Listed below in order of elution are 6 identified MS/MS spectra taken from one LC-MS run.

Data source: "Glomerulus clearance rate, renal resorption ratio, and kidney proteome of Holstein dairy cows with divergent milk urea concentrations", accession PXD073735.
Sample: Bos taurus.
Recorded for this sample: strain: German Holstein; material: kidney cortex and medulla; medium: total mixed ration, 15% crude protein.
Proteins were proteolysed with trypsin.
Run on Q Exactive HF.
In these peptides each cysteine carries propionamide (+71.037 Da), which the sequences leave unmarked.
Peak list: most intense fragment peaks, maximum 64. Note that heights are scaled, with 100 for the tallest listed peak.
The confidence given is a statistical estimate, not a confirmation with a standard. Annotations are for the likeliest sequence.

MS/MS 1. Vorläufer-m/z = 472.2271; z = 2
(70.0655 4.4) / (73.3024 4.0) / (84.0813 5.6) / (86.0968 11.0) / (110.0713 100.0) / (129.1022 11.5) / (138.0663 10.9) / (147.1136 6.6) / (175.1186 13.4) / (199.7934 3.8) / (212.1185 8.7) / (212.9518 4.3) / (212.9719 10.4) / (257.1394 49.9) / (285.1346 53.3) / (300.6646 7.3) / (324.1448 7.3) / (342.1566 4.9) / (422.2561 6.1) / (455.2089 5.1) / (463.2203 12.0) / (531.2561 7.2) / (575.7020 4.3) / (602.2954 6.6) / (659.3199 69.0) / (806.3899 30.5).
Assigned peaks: {"175.1186": "y1 +R", "531.2561": "y5", "602.2954": "y6 +A", "659.3199": "y7 +G", "806.3899": "y8 +F", "285.1346": "b2 +HF", "342.1566": "b3 +G", "324.1448": "b3-H2O", "257.1394": "a2", "463.2203": "precursor-H2O²⁺", "110.0713": "imm H"}
Peptide: HFGAGGNQR (99%)
Chemical formula: C39H58N16O12; Order not shown by the fragments: G5-Q8

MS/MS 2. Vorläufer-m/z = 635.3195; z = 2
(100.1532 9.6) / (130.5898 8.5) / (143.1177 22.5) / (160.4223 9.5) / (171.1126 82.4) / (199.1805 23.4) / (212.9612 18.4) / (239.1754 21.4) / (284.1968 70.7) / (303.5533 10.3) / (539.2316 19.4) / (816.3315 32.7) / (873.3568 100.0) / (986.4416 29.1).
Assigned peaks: {"539.2316": "y4", "816.3315": "y7 +GGY", "873.3568": "y8 +G", "986.4416": "y9 +L", "171.1126": "b2 +VA", "284.1968": "b3 +L", "143.1177": "a2"}
Peptide: VALLGGGYCMSK (90%)
Chemical formula: C55H92N14O16S2; Order not shown by the fragments: V1-A2, G6-Y8, C9-K12

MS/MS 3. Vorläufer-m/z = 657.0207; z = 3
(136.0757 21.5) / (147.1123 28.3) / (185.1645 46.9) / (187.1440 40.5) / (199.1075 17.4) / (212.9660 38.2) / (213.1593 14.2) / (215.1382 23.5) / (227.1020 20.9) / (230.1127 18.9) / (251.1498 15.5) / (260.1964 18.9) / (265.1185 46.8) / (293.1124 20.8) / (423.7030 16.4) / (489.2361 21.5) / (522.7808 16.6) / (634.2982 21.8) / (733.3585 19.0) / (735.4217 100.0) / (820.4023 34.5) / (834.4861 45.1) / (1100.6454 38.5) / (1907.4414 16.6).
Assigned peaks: {"147.1123": "y1 +K", "260.1964": "y2 +I", "187.1440": "y3²⁺ +L", "735.4217": "y7", "834.4861": "y8 +V", "293.1124": "b2 +EY", "489.2361": "b4-H2O", "265.1185": "a2", "215.1382": "int(IT)", "230.1127": "int(TQ)", "136.0757": "imm Y"}
Peptide: EYITSALTQQVSSSTLIK (90%)
Chemical formula: C86H145N21O31; Order not shown by the fragments: E1-Y2, I3-Q10, S12-T15

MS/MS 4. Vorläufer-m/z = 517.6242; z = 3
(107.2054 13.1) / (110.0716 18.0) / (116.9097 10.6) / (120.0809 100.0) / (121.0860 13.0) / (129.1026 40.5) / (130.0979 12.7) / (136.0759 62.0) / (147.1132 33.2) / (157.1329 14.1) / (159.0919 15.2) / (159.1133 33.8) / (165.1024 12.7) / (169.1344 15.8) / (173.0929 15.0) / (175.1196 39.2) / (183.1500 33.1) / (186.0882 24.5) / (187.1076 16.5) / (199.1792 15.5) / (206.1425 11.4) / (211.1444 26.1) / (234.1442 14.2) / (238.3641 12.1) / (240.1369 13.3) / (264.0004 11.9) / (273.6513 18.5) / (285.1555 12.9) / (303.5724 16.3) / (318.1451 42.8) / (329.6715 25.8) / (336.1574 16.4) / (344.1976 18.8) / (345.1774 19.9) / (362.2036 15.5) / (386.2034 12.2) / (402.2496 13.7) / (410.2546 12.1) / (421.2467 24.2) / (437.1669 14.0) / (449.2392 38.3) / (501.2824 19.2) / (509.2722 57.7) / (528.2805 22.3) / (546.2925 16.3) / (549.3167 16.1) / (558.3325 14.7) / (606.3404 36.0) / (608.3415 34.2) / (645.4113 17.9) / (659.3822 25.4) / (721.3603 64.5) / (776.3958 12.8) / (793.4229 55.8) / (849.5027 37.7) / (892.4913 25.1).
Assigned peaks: {"147.1132": "y1 +K", "234.1442": "y2 +S", "362.2036": "y3 +Q", "509.2722": "y4 +F", "608.3415": "y5 +V", "793.4229": "y7 +GQ", "892.4913": "y8 +V", "336.1574": "b3 +YTA", "449.2392": "b4 +I", "546.2925": "b5 +P", "659.3822": "b6 +I", "129.1026": "y1-H2O", "344.1976": "y3-H2O", "345.1774": "y3-NH3", "173.0929": "y3-NH3²⁺", "776.3958": "y7-NH3", "318.1451": "b3-H2O", "528.2805": "b5-H2O", "421.2467": "a4", "183.1500": "int(IP-CO)", "186.0882": "int(GQ)", "211.1444": "int(IP)", "285.1555": "int(VGQ)", "120.0809": "imm F", "136.0759": "imm Y", "121.0860": "imm F iso1"}
Peptide: YTAIPIVGQVFQSK (99%)
Chemical formula: C73H115N17O20; Order not shown by the fragments: Y1-A3, G8-Q9
Likely also present: FWLQTGVDGFQVR/3 at m/z 518.27, with y1 175.1196, y3 402.2496, y4 549.3167, y5 606.3404, y6 721.3603

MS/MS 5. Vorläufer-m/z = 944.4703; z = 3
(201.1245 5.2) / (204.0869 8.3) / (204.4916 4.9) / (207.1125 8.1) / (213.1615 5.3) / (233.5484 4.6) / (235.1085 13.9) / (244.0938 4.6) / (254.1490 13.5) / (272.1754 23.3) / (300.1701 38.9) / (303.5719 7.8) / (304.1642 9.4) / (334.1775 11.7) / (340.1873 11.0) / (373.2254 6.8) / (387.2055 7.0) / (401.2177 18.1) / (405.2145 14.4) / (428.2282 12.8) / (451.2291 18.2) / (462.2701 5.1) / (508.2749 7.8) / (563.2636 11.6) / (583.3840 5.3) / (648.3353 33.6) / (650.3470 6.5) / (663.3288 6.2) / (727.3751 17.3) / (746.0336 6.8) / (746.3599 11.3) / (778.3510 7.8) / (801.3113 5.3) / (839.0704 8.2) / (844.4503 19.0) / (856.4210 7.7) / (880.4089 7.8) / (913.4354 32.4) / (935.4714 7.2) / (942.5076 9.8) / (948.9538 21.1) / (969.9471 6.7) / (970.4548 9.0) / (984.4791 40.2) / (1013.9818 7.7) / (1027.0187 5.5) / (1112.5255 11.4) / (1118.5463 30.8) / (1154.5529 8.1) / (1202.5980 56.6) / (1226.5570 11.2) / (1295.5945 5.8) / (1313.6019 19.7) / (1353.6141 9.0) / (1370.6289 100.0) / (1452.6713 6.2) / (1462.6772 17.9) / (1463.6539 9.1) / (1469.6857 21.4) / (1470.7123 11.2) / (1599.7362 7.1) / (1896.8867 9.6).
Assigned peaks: {"563.2636": "y5", "880.4089": "y8 +SMV", "1462.6772": "y14", "1599.7362": "y15 +H", "1896.8867": "y18 +PLS", "948.9538": "y18²⁺", "1118.5463": "y21²⁺ +PLE", "1202.5980": "y23²⁺ +PA", "300.1701": "b2 +LW", "428.2282": "b3 +Q", "272.1754": "a2", "244.0938": "int(DAG)", "340.1873": "int(PLE)", "508.2749": "int(PAPLE)"}
Peptide: LWQPAPLEPLSHPDAGLESMVGEETK (90%)
Chemical formula: C126H195N31O41S; Order not shown by the fragments: L1-W2, P4-A5, P6-E8, P9-S11, P13-E18, S19-V21, G22-K26

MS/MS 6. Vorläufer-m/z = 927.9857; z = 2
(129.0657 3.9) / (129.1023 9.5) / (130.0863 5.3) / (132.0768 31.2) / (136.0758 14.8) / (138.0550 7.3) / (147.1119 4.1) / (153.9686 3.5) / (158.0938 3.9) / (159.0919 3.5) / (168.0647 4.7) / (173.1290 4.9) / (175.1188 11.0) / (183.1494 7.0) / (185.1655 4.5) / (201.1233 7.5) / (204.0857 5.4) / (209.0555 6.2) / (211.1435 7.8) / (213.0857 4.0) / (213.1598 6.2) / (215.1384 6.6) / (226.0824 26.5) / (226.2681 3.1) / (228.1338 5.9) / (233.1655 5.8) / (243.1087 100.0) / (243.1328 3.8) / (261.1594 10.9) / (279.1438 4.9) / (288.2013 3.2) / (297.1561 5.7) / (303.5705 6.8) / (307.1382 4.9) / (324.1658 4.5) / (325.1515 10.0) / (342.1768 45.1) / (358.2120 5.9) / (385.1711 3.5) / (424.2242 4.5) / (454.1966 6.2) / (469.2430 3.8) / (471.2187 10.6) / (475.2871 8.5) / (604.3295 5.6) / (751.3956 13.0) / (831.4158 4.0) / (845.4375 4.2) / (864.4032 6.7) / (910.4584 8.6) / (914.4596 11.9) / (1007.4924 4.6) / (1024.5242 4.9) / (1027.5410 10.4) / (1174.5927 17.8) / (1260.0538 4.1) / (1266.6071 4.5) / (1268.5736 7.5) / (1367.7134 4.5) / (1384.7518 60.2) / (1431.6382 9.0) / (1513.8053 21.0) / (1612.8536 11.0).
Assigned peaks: {"147.1119": "y1 +K", "475.2871": "y4 +NLT", "604.3295": "y5 +E", "751.3956": "y6 +F", "914.4596": "y7 +Y", "1027.5410": "y8 +L", "1384.7518": "y11 +PIF", "1513.8053": "y12 +E", "1612.8536": "y13 +V", "243.1087": "b2 +NQ", "342.1768": "b3 +V", "471.2187": "b4 +E", "129.1023": "y1-H2O", "130.0863": "y1-NH3", "1367.7134": "y11-NH3", "226.0824": "b2-NH3", "324.1658": "b3-H2O", "325.1515": "b3-NH3", "454.1966": "b4-NH3", "183.1494": "int(PI-CO)", "211.1435": "int(PI)", "215.1384": "int(LT)", "228.1338": "int(QV)", "233.1655": "int(IF-CO)", "261.1594": "int(IF)", "358.2120": "int(PIF)", "424.2242": "int(FLY)", "136.0758": "imm Y"}
Peptide: NQVEPIFLYFENLTK (99%)
Chemical formula: C88H131N19O25; Order not shown by the fragments: N1-Q2, P5-F7, N12-T14